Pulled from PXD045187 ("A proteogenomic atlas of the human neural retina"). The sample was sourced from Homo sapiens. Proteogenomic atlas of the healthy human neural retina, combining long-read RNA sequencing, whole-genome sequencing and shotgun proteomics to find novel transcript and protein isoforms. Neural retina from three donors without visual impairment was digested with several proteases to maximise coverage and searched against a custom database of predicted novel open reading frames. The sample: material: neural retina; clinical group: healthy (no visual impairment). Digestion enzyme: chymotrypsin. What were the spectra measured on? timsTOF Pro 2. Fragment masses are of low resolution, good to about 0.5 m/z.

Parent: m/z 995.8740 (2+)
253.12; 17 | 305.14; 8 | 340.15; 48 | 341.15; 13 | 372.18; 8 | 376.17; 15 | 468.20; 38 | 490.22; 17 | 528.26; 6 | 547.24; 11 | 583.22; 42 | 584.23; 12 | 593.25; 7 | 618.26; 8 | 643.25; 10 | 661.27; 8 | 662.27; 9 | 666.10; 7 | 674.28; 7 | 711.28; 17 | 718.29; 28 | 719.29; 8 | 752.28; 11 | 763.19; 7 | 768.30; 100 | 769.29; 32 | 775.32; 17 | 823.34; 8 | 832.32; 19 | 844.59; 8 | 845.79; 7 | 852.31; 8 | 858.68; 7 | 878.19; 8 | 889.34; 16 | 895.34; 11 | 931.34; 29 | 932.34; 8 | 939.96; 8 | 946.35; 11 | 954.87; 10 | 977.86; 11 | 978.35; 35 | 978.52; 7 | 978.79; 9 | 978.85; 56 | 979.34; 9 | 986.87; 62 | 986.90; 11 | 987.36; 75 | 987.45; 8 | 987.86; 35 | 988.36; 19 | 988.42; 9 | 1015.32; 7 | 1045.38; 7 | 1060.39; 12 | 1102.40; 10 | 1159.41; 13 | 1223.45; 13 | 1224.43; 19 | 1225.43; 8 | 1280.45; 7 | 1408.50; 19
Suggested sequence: NSSSGGGGGGGGGGNYGQDQSSM(+15.99)
Probability: 0.99
Chemical formula: C73H111N27O37S | Mass error: -1.0 ppm | Intensity explained: 58% | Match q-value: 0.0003 | Source protein: RNA-binding protein FUS (FUS, P35637) | Observed mass: 1989.733 Da | Residues the ladder does not order: N1-S4, S22-M23
Peak labels: 253.12 y2 | 340.15 y3 | 376.17 b4 | 468.20 y4 | 490.22 b6 | 547.24 b7 | 583.22 y5 | 584.23 y5 13C | 643.25 b9-H2O | 661.27 b9 | 711.28 y6 | 718.29 b10 | 719.29 b10 13C | 768.30 y7 | 769.29 y7 13C | 775.32 b11 | 832.32 b12 | 889.34 b13 | 931.34 y8 | 932.34 y8 13C | 946.35 b14 | 987.36 p-H2O 2+ | 1045.38 y9 | 1060.39 b15 | 1102.40 y10 | 1159.41 y11 | 1223.45 b16 | 1280.45 b17 | 1408.50 b18